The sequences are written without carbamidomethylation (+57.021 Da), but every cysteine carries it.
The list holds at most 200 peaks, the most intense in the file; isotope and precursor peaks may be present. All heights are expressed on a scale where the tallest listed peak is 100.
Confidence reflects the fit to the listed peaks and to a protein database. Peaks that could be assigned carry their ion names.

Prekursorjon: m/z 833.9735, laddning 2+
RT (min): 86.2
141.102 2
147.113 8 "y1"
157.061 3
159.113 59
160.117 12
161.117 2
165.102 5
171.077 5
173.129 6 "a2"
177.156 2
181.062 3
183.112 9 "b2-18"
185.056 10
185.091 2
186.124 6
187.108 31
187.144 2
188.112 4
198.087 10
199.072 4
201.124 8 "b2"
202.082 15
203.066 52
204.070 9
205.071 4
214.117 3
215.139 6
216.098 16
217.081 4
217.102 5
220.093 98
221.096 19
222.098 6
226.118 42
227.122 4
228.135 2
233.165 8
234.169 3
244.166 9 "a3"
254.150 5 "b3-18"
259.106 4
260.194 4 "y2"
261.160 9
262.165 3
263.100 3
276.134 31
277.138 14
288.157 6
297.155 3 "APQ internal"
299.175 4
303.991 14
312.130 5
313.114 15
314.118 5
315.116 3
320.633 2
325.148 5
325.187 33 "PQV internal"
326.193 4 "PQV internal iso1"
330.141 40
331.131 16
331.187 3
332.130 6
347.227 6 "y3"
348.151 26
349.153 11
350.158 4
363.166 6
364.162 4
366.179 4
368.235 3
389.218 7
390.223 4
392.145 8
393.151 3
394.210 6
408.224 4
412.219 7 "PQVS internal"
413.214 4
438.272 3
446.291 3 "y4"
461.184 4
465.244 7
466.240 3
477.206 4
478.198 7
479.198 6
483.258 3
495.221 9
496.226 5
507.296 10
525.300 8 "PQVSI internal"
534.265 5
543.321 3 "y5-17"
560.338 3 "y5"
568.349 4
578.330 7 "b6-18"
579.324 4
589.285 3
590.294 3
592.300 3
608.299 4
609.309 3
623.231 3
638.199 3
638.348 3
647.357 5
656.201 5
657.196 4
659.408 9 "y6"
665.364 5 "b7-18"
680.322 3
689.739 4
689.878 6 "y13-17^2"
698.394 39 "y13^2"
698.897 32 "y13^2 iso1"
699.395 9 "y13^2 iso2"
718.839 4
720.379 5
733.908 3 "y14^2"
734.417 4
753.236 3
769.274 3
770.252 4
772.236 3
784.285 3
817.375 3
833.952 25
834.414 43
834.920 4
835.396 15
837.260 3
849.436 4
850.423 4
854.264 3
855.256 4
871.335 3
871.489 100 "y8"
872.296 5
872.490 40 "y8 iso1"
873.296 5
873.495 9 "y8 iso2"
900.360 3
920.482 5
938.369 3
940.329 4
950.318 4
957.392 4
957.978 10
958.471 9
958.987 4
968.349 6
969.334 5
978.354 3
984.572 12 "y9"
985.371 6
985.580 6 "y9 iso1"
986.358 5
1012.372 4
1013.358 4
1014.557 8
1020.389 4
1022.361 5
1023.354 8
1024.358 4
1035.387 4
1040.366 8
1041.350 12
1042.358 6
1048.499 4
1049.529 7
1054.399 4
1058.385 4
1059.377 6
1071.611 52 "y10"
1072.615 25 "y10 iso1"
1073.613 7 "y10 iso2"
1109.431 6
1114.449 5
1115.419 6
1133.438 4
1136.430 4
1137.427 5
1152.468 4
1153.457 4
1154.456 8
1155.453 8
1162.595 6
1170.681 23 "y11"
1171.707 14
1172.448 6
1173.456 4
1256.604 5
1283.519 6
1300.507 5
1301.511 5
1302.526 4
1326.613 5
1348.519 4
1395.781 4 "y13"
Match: ISAPQVSIPDVNVSLK
Estimated confidence: firm
Elemental formula: C74H127N19O24
Theoretical neutral mass: 1665.9301 Da
Precursor error: +1.4 ppm
Bonds covered: 12 of 15
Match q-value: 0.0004
Protein: AHNAK nucleoprotein (AHNAK, A0A3Q1NE82)
Position in protein: 4933-4948
Taxon: Bos taurus
Peptide ends: one end was not made by the enzyme

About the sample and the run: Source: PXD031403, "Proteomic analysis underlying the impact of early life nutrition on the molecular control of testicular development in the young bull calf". Species: Bos taurus. Experimental condition: material: testes parenchyma. The protease here was trypsin. The peptide ions were fragmented by HCD; the mass spectrometer was Q Exactive.